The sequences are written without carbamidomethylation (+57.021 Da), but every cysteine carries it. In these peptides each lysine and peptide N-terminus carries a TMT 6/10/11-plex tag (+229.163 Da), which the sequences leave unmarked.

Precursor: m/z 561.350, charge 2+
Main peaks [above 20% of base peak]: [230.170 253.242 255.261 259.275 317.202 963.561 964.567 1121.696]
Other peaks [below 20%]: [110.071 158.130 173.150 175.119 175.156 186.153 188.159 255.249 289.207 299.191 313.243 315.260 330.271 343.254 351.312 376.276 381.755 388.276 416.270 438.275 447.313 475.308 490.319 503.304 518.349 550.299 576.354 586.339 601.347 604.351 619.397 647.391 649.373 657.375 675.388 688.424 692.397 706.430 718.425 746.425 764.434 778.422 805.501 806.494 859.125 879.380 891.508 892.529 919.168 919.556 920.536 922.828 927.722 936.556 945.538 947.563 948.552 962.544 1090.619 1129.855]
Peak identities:
376.276,y(1) +K
447.313,y(2) +A
518.349,y(3) +A
619.397,y(4) +T
706.430,y(5) +S
805.501,y(6) +V
317.202,b(1) +S
416.270,b(2) +V
503.304,b(3) +S
604.351,b(4) +T
675.388,b(5) +A
746.425,b(6) +A
688.424,y(5)-H2O
586.339,b(4)-H2O
657.375,b(5)-H2O
289.207,a(1)
388.276,a(2)
475.308,a(3)
576.354,a(4)
647.391,a(5)
718.425,a(6)
1121.696,precursor
230.170,cleaved tag
Best hit: SVSTAAK
Chance of being right: 99%
PTMs: only the fixed ones | Calculated monoisotopic mass: 1120.6858 Da | Explained intensity: 35% | Cleavages seen: 6 of 6 | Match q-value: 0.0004 | Protein match: Antigen KI-67 (MGAL_10B066930, A0A8B6CXX8) | Measured neutral mass: 1120.685 Da

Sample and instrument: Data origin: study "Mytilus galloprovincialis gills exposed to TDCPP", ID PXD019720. Sample source (organism): Mytilus galloprovincialis. The sample: run type: fraction series; material: gills; mixed conditions: control, solvent control (acetone) and TDCPP 10 µg/L at 7 and 28 days; extract: high pH reversed-phase peptide fraction; fraction: fraction 5. Protease for the digest: trypsin. Analysis was carried out on LTQ Orbitrap Elite.